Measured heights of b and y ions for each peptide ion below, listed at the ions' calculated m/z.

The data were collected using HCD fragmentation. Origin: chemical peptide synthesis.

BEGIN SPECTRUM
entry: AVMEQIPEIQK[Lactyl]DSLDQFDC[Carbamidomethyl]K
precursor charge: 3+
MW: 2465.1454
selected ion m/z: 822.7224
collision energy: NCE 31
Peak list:
> 147.113 / 34 [y1]
> 171.113 / 89 [b2]
> 211.589 / 1 [y3²⁺]
> 302.153 / 37 [b3]
> 431.196 / 30 [b4]
> 559.254 / 100 [b5]
> 672.339 / 91 [b6]
> 769.391 / 3 [b7]
> 885.435 / 1 [b15²⁺]
> 897.914 / 4 [y14²⁺]
> 949.464 / 4 [b16²⁺]
> 1011.518 / 11 [b9]
> 1083.007 / 5 [y17²⁺]
> 1339.693 / 2 [b11]
> 1455.642 / 4 [y11]
END SPECTRUM

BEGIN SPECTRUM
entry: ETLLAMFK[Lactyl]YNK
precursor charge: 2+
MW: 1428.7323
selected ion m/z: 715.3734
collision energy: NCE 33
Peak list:
> 147.113 / 69 [y1]
> 231.098 / 83 [b2]
> 261.156 / 59 [y2]
> 344.182 / 38 [b3]
> 424.219 / 100 [y3]
> 528.303 / 28 [b5]
> 624.335 / 55 [y4]
> 642.321 / 63 [b10²⁺]
> 806.412 / 18 [b7]
> 902.444 / 48 [y6]
> 973.481 / 83 [y7]
> 1086.565 / 23 [y8]
> 1199.649 / 29 [y9]
END SPECTRUM

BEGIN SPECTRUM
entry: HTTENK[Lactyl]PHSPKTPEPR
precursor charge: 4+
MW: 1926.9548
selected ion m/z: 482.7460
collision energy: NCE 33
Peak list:
> 239.114 / 24 [b2]
> 249.637 / 40 [y4²⁺]
> 272.172 / 100 [y2]
> 401.214 / 14 [y3]
> 498.267 / 88 [y4]
> 599.315 / 15 [y5]
END SPECTRUM

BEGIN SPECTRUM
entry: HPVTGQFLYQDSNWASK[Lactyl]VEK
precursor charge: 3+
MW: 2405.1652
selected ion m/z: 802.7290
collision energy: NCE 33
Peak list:
> 147.113 / 55 [y1]
> 235.119 / 26 [b2]
> 276.155 / 13 [y2]
> 375.224 / 20 [y3]
> 384.195 / 18 [b7²⁺]
> 440.737 / 7 [b8²⁺]
> 492.257 / 7 [b5]
> 575.340 / 11 [y4]
> 620.315 / 54 [b6]
> 662.372 / 48 [y5]
> 733.409 / 56 [y6]
> 767.383 / 100 [b7]
> 880.468 / 72 [b8]
> 919.488 / 47 [y7]
> 1033.531 / 12 [y8]
> 1043.531 / 29 [b9]
> 1120.563 / 33 [y9]
> 1171.589 / 7 [b10]
> 1235.590 / 32 [y10]
> 1286.616 / 9 [b11]
> 1363.649 / 20 [y11]
> 1487.691 / 8 [b13]
END SPECTRUM